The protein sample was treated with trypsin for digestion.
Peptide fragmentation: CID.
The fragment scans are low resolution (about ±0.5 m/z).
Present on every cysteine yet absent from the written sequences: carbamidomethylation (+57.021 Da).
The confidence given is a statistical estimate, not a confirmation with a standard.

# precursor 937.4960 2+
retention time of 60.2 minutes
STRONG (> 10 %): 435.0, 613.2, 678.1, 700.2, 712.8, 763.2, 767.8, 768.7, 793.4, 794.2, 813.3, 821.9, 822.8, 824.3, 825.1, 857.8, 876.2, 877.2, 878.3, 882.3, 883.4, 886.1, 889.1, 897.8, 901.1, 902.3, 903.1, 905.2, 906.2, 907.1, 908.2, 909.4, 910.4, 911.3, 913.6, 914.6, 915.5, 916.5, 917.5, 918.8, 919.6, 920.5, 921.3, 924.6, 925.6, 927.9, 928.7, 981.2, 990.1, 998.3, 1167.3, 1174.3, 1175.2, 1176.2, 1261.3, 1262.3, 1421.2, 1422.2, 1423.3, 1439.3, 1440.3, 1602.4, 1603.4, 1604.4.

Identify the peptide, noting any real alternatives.
LLILCSPSNPTGSVYPR
P(correct): 0.99
Alternative assignments: none in contention

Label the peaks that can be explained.
435.0 [y3 or b4-H2O]; 613.2 [b5]; 678.1 [y6]; 700.2 [b6]; 767.8 [y14^2]; 824.3 [y15^2]; 876.2 [y8]; 877.2 [y8 iso1]; 981.2 [b9-NH3]; 990.1 [y9]; 998.3 [b9]; 1174.3 [y11]; 1175.2 [y11 iso1]; 1261.3 [y12]; 1262.3 [y12 iso1]; 1421.2 [y13]; 1422.2 [y13 iso1]; 1439.3 [b14]; 1440.3 [b14 iso1]; 1602.4 [b15]; 1603.4 [b15 iso1]